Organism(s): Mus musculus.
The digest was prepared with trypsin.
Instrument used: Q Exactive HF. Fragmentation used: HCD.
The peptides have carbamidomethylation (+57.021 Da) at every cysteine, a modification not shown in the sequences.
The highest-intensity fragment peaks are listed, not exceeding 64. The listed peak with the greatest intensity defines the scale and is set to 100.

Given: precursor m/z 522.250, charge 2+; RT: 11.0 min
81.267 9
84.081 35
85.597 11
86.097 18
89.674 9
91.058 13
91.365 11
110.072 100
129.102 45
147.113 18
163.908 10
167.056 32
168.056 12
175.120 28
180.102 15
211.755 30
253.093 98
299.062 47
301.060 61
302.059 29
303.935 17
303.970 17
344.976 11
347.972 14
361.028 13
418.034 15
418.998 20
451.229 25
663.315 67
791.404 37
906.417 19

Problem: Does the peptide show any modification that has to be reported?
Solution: None to report.

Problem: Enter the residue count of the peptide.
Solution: The peptide has 8 residues.

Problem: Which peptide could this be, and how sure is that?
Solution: HDKPDFER
Conf.: 0.99

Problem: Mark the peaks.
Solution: immonium K-NH3 at 84.081, immonium H at 110.072, y1 at 175.120, b2 at 253.093, y3 at 451.229, y5 at 663.315, y6 at 791.404, y7 at 906.417

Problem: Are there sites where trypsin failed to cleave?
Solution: Zero missed sites.

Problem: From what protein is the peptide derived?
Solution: Titin (Ttn, A2ASS6), residues 17125 to 17132.

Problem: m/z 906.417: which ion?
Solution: That's y7 at m/z 906.417, in other words the last 7 residues (DKPDFER), charge 1+.